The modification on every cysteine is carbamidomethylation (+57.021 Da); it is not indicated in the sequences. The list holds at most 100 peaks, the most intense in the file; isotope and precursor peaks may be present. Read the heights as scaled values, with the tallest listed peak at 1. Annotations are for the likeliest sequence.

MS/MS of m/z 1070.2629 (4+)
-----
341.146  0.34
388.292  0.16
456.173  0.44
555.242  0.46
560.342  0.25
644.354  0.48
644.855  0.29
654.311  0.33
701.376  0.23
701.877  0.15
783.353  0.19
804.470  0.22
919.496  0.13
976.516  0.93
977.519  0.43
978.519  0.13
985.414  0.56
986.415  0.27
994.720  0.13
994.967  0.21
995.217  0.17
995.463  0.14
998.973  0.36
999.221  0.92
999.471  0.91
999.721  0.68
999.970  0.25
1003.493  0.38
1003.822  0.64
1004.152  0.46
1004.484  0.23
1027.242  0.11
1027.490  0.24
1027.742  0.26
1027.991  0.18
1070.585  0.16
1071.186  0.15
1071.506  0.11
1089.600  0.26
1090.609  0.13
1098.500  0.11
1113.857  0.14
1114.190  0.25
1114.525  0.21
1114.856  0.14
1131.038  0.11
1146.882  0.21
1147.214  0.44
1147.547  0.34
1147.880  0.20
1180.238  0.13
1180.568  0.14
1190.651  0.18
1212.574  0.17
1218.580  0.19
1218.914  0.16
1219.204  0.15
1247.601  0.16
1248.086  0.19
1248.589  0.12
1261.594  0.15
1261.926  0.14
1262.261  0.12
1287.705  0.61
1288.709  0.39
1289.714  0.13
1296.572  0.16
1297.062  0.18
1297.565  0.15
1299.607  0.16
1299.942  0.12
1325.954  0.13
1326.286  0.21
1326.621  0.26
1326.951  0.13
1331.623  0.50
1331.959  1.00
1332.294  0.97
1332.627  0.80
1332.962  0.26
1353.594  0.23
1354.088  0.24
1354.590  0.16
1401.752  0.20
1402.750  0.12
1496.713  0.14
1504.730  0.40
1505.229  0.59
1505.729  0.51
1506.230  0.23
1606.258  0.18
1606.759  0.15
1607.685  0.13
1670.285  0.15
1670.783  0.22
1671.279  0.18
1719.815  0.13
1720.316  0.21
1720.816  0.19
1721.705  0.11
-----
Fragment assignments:
| m/z | ion |
|---|---|
| 388.29 | y3 +KLK |
| 560.34 | y5 +GD |
| 804.47 | y7 +MI |
| 919.50 | y8 +D |
| 976.52 | y9 +G |
| 1089.60 | y10 +I |
| 1190.65 | y11 +T |
| 1287.71 | y12 +P |
| 644.35 | y12(2+) |
| 1401.75 | y13 +N |
| 701.38 | y13(2+) |
| 1247.60 | y22(2+) |
| 1504.73 | y27(2+) |
| 1003.49 | y27(3+) |
| 1670.29 | y30(2+) +ESD |
| 1113.86 | y30(3+) |
| 1719.82 | y31(2+) +V |
| 1146.88 | y31(3+) |
| 1331.62 | y36(3+) |
| 998.97 | y36(4+) |
| 1027.24 | y37(4+) +L |
| 341.15 | int PNE |
| 456.17 | int PNED |
| 555.24 | int PNEDV |
| 654.31 | int PNEDVV |
| 644.86 | y12(2+) iso1 |
| 701.88 | y13(2+) iso1 |
| 977.52 | y9 iso1 |
| 978.52 | y9 iso2 |
| 999.22 | y36(4+) iso1 |
| 999.47 | y36(4+) iso2 |
| 999.72 | y36(4+) iso3 |
| 1003.82 | y27(3+) iso1 |
| 1004.15 | y27(3+) iso2 |
| 1004.48 | y27(3+) iso3 |
| 1027.49 | y37(4+) iso1 |
| 1027.74 | y37(4+) iso2 |
| 1027.99 | y37(4+) iso3 |
| 1090.61 | y10 iso1 |
| 1114.19 | y30(3+) iso1 |
| 1114.53 | y30(3+) iso2 |
| 1114.86 | y30(3+) iso3 |
| 1147.21 | y31(3+) iso1 |
| 1147.55 | y31(3+) iso2 |
| 1147.88 | y31(3+) iso3 |
| 1288.71 | y12 iso1 |
| 1289.71 | y12 iso2 |
| 1331.96 | y36(3+) iso1 |
| 1332.29 | y36(3+) iso2 |
| 1332.63 | y36(3+) iso3 |
| 1402.75 | y13 iso1 |
| 1505.23 | y27(2+) iso1 |
| 1505.73 | y27(2+) iso2 |
| 1506.23 | y27(2+) iso3 |
| 1670.78 | y30(2+) iso1 |
| 1671.28 | y30(2+) iso2 |
| 1720.32 | y31(2+) iso1 |
| 1720.82 | y31(2+) iso2 |
Best match: ATLPNEDVVESDPSTTKAYLENEEEDNPTIGDMIGDKLK, probability 0.99
Mods: none
Molecular formula: C181H289N45O72S
Calculated monoisotopic mass: 4277.0057 Da
Explained intensity: 74%
Bonds covered: 15 of 38
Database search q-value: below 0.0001
Species: Staphylococcus aureus
Measured neutral mass: 4277.022 Da
Residues whose order the peaks leave open: A1-T2, P4-V8, E10-D12, P13-K17, A18-D26, M33-I34, G35-D36, K37-K39

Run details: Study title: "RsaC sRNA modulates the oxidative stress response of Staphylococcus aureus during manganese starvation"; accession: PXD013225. The analysed material came from Staphylococcus aureus. Experimental condition: material: cytoplasmic proteins; method: label-free nanoLC-MS/MS. The proteins had been digested by trypsin.